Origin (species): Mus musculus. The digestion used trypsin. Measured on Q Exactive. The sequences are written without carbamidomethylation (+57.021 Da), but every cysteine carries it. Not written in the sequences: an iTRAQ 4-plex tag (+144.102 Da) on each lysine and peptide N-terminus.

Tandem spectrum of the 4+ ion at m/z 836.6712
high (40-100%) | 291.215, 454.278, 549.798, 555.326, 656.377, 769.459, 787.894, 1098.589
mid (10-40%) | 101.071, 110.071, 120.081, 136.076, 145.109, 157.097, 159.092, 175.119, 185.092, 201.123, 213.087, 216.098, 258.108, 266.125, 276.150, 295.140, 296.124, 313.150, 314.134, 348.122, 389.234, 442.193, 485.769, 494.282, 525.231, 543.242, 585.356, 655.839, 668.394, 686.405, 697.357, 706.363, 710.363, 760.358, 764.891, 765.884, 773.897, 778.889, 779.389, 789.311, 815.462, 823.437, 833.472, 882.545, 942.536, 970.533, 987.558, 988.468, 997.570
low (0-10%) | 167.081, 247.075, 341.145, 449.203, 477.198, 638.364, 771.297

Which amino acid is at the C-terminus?
Lysine (K)

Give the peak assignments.
m/z 291.215: y1 +K
m/z 454.278: y2 +Y
m/z 555.326: y3 +T
m/z 656.377: y4 +T
m/z 769.459: y5 +L
m/z 882.545: y6 +L
m/z 997.570: y7 +D
m/z 276.150: b1 +M
m/z 389.234: b2 +L
m/z 585.356: b4 +PV
m/z 686.405: b5 +T
m/z 833.472: b6 +F
m/z 970.533: b7 +H
m/z 485.769: b7(2+)
m/z 1098.589: b8 +Q
m/z 549.798: b8(2+)
m/z 655.839: b10(2+) +PD
m/z 706.363: b11(2+) +T
m/z 787.894: b12(2+) +Y
m/z 638.364: y4-H2O
m/z 668.394: b5-H2O
m/z 815.462: b6-H2O
m/z 697.357: b11-H2O(2+)
m/z 778.889: b12-H2O(2+)
m/z 942.536: a7
m/z 157.097: int. PS-CO
m/z 167.081: int. PS-H2O
m/z 185.092: int. PS
m/z 201.123: int. VT
m/z 213.087: int. PD
m/z 216.098: int. SQ
m/z 247.075: int. MD
m/z 258.108: int. QE
m/z 266.125: int. HQ
m/z 295.140: int. PSQ-H2O
m/z 296.124: int. PDT-H2O
m/z 313.150: int. PSQ
m/z 314.134: int. PDT
m/z 341.145: int. QPD
m/z 348.122: int. TMD
m/z 442.193: int. QPDT
m/z 477.198: int. PDTY
m/z 543.242: int. PSQET
m/z 710.363: int. PVTFHQ
m/z 101.071: imm(Q)
m/z 110.071: imm(H)
m/z 120.081: imm(F)
m/z 136.076: imm(Y)
m/z 145.109: cleaved tag
m/z 779.389: b12-H2O(2+) isotope

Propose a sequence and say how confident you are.
#1 MLPVTFHQPDTYVPSQETMDLLTTYK (confidence 0.99)

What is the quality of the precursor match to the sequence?
The error is -6.1 ppm relative to the theoretical m/z of 836.6763.

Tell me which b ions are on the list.
b1, b2, b4, b5, b6, b7, b8, b10, b11 and b12.

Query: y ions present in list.
y1, y2, y3, y4, y5, y6 and y7.

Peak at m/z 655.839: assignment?
m/z 655.839 is due to b10(2+), that is, the first 10 residues (MLPVTFHQPD), charge 2+.